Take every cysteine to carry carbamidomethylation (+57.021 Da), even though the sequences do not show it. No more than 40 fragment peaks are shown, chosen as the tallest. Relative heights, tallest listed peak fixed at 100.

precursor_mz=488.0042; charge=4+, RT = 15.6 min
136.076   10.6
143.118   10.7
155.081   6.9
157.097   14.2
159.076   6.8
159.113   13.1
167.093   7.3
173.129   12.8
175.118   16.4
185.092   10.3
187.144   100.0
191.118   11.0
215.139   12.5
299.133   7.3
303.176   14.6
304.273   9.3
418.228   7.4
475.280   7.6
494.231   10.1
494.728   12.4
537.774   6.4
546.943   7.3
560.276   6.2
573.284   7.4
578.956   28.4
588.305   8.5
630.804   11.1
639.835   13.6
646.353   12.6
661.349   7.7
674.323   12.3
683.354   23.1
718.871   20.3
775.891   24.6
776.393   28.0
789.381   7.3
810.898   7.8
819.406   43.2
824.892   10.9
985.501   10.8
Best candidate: TIPSNASHRPVGATAGEAGR, 99%
Mods: none; Intensity explained: 67%; From protein: Putative coatomer protein complex, gamma sub-unit (TGGT1_207390, A0A125YV18); Protein positions: 210-229; Neutral mass: 1947.988 Da; Order taken from the database: T1-I2, H8-R9, P10-V11, G12-T14, A15-E17
Fragment ions:
m/z 157.10: int. VG
m/z 159.08: int. AS
m/z 175.12: y1
m/z 185.09: int. PS
m/z 187.14: a2
m/z 215.14: b2
m/z 299.13: int. PSN
m/z 303.18: y3
m/z 560.28: y6
m/z 573.28: b18+++
m/z 578.96: y18+++
m/z 639.84: y13++
m/z 683.35: y14++
m/z 718.87: y15++
m/z 775.89: y16++
m/z 776.39: y16++ 13C
m/z 789.38: y9
m/z 810.90: y17-NH3++
m/z 819.41: y17++
m/z 985.50: y11

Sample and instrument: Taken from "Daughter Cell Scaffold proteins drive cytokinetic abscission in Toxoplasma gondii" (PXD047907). Origin (species): Toxoplasma gondii GT1. Sample conditions: material: tachyzoites. The digest was prepared with trypsin. Instrument: Q Exactive.